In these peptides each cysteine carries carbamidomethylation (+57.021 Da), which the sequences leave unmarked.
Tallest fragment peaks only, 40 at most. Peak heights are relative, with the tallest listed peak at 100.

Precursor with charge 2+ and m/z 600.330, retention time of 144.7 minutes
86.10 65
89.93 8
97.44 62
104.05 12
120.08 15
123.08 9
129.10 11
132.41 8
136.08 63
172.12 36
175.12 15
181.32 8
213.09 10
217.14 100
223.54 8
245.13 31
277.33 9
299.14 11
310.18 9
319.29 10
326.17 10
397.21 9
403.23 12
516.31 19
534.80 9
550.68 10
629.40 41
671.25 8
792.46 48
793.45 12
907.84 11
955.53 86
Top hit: MIYYLLLDR
Confidence: high, 99%
Modified residues: none; Molecular formula: C57H90N12O14S; Calculated monoisotopic mass: 1198.6420 Da; Share of listed intensity explained: 64%; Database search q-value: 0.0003; Source protein: Serine/threonine-protein kinase BRSK1 (Brsk1, Q5RJI5); Location: 349-357; Species: Mus musculus; Observed mass: 1198.645 Da; Order not fixed by the main ion series: M1-I2, L7-D8
What each peak is: 175.12 = y1, 403.23 = y3, 516.31 = y4, 629.40 = y5, 792.46 = y6, 955.53 = y7, 245.13 = b2, 217.14 = a2, 86.10 = immonium L/I, 104.05 = immonium M, 136.08 = immonium Y

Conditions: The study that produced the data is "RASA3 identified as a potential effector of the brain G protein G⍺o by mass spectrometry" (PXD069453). Organism(s): Mus musculus. Sample conditions: material: whole brain lysate immunoprecipitate; treatment: anti-Gαo IP, GTPγS; dose: 100 µM nucleotide; extract: gel plug in-gel tryptic digest. The digestion used trypsin. The peptide ions were fragmented by HCD; the mass spectrometer was Q Exactive Plus.